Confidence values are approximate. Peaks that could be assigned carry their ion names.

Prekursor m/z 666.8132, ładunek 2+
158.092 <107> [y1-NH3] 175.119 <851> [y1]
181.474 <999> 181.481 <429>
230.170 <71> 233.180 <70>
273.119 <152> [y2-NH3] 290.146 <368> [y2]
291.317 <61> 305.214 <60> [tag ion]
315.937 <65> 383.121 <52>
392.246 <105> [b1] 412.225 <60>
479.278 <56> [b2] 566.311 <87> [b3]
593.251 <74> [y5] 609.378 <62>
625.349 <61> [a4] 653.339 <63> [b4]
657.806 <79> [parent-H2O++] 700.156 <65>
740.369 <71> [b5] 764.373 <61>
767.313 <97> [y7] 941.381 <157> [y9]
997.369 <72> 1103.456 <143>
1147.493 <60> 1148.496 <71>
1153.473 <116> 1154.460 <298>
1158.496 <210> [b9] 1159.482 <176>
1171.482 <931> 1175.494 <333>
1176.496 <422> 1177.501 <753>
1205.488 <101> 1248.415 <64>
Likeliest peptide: [TMTpro]-SSSSSSSEDR 0.99
PTMs: a TMTpro tag on the N-terminus
Calculated mass: 1331.6126 Da
Mass error: -0.5 ppm
Bond coverage: 7 of 9
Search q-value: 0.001
From protein: Serine/threonine-protein kinase B-raf (Braf, P28028)
Protein's organism: Mus musculus
Measured neutral mass: 1331.612 Da
Stretches of unproven order: S6-E8

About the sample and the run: The study's record names Homo sapiens and Mus musculus. Sample details: run type: fraction series; material: hippocampus; tmt channels: wild type and Crbn knockout mice (4 each); fraction: 14. Proteolytic enzyme: trypsin. How were the spectra acquired? On Orbitrap Eclipse, using HCD.